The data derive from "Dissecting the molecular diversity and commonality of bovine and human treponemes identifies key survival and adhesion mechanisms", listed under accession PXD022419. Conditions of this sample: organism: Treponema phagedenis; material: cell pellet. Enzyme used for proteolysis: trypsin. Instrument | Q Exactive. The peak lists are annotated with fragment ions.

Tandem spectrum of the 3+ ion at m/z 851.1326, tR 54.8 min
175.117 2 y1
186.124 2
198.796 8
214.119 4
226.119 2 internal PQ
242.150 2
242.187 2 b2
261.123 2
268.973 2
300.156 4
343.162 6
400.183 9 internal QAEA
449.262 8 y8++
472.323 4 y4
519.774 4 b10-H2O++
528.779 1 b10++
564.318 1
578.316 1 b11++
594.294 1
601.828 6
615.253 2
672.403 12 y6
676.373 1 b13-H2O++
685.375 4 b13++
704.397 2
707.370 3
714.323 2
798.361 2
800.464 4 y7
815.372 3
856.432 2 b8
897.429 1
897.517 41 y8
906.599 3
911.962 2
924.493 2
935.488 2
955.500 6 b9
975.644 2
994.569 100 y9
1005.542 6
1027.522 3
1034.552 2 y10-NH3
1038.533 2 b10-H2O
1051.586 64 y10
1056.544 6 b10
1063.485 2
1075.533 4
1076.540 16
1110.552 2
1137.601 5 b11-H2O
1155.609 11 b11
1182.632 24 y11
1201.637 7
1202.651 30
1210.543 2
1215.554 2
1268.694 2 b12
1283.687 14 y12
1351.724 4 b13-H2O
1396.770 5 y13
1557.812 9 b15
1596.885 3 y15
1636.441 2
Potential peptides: {"LKDAYGAHVTVITMGPPQAEAILR": "very strong"}
Elemental formula: C114H187N31O33S
Calculated mass: 2550.3628 Da
Intensity explained: 72%
Bond coverage: 14 of 23
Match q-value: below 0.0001
From protein: Electron transfer flavoprotein subunit beta (etfB, A0A0B7GYW9)
Position in protein: 48-71